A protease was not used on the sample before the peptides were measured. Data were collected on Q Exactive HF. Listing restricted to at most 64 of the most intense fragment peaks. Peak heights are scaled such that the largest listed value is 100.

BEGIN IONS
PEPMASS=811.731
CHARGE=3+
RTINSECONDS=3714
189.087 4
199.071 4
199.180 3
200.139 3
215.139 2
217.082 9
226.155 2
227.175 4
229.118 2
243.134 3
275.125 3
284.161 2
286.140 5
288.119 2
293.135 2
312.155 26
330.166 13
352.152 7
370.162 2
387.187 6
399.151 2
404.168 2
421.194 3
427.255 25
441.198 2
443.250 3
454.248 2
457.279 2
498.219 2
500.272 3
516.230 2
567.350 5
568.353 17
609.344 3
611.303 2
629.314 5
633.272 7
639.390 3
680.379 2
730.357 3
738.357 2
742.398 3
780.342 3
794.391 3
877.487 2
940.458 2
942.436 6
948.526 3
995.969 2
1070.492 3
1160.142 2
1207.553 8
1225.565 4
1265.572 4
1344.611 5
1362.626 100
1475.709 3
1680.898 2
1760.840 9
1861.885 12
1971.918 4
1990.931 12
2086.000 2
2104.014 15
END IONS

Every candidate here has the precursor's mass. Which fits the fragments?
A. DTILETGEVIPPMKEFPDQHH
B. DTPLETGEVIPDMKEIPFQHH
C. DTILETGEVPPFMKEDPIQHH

The answer is A. The matched b and y ions number 17 for A, 4 for B and 13 for C.

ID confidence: confident
Assignments: 293.135 is y2, 421.194 is y3, 633.272 is y5, 780.342 is y6, 1265.572 is y10, 1362.626 is y11, 1475.709 is y12, 738.357 is y12²⁺, 1760.840 is y15, 1861.885 is y16, 1990.931 is y17, 995.969 is y17²⁺, 2104.014 is y18, 217.082 is b2, 330.166 is b3, 443.250 is b4, 730.357 is b7, 275.125 is y2-H2O, 404.168 is y3-NH3, 1344.611 is y11-H2O, 2086.000 is y18-H2O, 199.071 is b2-H2O, 312.155 is b3-H2O, 940.458 is b9-H2O, 189.087 is a2, 199.180 is internal-IL-CO, 215.139 is internal-TI, 227.175 is internal-IL, 229.118 is internal-EV, 243.134 is internal-LE, 286.140 is internal-GEV, 288.119 is internal-ETG, 387.187 is internal-TGEV, 454.248 is internal-PPMK